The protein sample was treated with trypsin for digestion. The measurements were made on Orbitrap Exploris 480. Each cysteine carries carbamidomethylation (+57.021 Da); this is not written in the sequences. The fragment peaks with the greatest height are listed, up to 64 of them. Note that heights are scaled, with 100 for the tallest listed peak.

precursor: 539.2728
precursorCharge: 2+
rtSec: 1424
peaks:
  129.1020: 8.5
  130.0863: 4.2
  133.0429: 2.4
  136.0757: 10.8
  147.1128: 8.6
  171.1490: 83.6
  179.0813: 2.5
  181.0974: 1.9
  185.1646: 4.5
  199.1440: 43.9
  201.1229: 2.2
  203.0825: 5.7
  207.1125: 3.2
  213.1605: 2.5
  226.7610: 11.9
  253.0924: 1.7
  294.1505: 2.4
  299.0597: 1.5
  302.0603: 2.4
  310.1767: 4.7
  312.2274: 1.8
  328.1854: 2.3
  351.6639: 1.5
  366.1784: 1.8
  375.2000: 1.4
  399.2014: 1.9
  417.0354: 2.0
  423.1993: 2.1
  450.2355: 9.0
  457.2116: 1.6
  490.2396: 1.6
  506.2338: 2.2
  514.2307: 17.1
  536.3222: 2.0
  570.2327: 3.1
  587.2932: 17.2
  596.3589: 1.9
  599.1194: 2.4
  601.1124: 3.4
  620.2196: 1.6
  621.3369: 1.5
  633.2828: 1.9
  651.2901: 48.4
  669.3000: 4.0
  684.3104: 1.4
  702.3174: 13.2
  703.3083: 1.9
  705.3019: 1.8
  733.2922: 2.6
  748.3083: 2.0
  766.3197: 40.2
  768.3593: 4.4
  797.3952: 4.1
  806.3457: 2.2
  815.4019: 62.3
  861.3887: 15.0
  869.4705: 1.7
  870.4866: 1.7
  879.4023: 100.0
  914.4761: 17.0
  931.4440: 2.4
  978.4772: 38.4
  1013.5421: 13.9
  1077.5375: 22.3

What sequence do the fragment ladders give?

The precursor at m/z 539.2728 with charge 2+ has a neutral mass of 1076.531 Da.

y ladder, read from the C-terminal end, beginning with water plus a proton (19.018):
y1 147.1128: +128.0950 = K
y2 310.1767: +163.0639 = Y
y3 457.2116: +147.0349 = M(+15.99)
y4 514.2307: +57.0191 = G
y5 651.2901: +137.0594 = H
y6 766.3197: +115.0296 = D
y7 879.4023: +113.0826 = L/I
y8 978.4772: +99.0749 = V
Intact peptide (MH+) less the final y ion: 99.06 = V

b series, N-terminal end first, starting from the mass of a proton (1.007):
b2 199.1440: +198.1367 = possibly V + V
b3 312.2274: +113.0834 = L/I
b ion 621.3369: +309.1095 = an unresolved gap
b ion 931.4440: +310.1071 = tentatively M(+15.99) + Y, order unknown
Going from the last b ion to the whole peptide (MH+ minus water): 128.08 = K

VVLDHGM[Oxidation]YK, calculated mass 1076.532 Da, is the peptide that was matched. These steps cannot tell L from I.

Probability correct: 0.99
Assigned peaks:
mz,ion
129.1020,y1-H2O
130.0863,y1-NH3
136.0757,imm Y
147.1128,y1
171.1490,a2
185.1646,int(VL-CO)
199.1440,b2
213.1605,int(VL)
253.0924,int(DH)
310.1767,y2
312.2274,b3
328.1854,int(VLD)
366.1784,int(LDH)
423.1993,int(LDHG)
450.2355,y4-CH4SO
457.2116,y3
514.2307,y4
587.2932,y5-CH4SO
621.3369,b6
651.2901,y5
702.3174,y6-CH4SO
748.3083,y6-H2O
766.3197,y6
815.4019,y7-CH4SO
861.3887,y7-H2O
879.4023,y7
914.4761,y8-CH4SO
931.4440,b8
978.4772,y8
1077.5375,parent